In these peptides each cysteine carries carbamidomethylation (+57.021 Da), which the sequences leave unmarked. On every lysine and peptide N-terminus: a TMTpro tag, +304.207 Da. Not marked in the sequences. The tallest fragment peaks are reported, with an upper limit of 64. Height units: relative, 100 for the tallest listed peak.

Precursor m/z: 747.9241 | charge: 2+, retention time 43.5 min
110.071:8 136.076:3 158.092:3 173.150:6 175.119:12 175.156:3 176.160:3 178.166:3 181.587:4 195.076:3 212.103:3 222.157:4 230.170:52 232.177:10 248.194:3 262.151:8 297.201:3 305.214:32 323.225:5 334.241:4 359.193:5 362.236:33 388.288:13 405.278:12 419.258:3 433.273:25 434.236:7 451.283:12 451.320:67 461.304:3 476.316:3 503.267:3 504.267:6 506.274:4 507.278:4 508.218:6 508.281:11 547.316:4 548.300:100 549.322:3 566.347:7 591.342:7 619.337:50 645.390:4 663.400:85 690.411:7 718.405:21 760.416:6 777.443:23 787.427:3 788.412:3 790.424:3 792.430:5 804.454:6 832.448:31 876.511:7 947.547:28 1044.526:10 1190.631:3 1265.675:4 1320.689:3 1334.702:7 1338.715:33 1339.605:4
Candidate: GAN[+0.9840]AVNPDK
Estimated confidence: near certain, 99%
Modified residues: deamidation on N3
Chemical formula: C52[13C]14H109N13[15N]4O21
Precursor error: +0.1 ppm
Matched intensity: 67%
Species: Mus musculus
Neutral mass: 1493.834 Da
Order not fixed by the main ion series: none
Fragment ions:
110.071 8 ?
136.076 3 ?
158.092 3 ?
173.150 6 ?
175.119 12 ?
175.156 3 ?
176.160 3 ?
178.166 3 ?
181.587 4 ?
195.076 3 ?
212.103 3 internal NP
222.157 4 ?
230.170 52 ?
232.177 10 ?
248.194 3 ?
262.151 8 ?
297.201 3 ?
305.214 32 tag ion
323.225 5 ?
334.241 4 a1
359.193 5 ?
362.236 33 b1
388.288 13 ?
405.278 12 a2
419.258 3 ?
433.273 25 b2
434.236 7 ?
451.283 12 ?
451.320 67 y1
461.304 3 ?
476.316 3 ?
503.267 3 ?
504.267 6 ?
506.274 4 ?
507.278 4 ?
508.218 6 ?
508.281 11 ?
547.316 4 ?
548.300 100 b3
549.322 3 y2-NH3
566.347 7 y2
591.342 7 a4
619.337 50 b4
645.390 4 y3-H2O
663.400 85 y3
690.411 7 a5
718.405 21 b5
760.416 6 y4-NH3
777.443 23 y4
787.427 3 ?
788.412 3 ?
790.424 3 ?
792.430 5 ?
804.454 6 a6
832.448 31 b6
876.511 7 y5
947.547 28 y6
1044.526 10 b8
1190.631 3 ?
1265.675 4 ?
1320.689 3 ?
1334.702 7 ?
1338.715 33 ?
1339.605 4 ?

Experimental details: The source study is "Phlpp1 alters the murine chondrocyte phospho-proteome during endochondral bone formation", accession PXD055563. Species of origin: Mus musculus. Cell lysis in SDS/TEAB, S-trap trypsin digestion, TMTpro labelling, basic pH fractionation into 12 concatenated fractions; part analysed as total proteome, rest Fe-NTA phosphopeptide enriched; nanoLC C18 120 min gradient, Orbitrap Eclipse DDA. Sample conditions: material: chondrocytes; extract: total protein (unenriched); fraction: 08. The protein sample was treated with trypsin for digestion.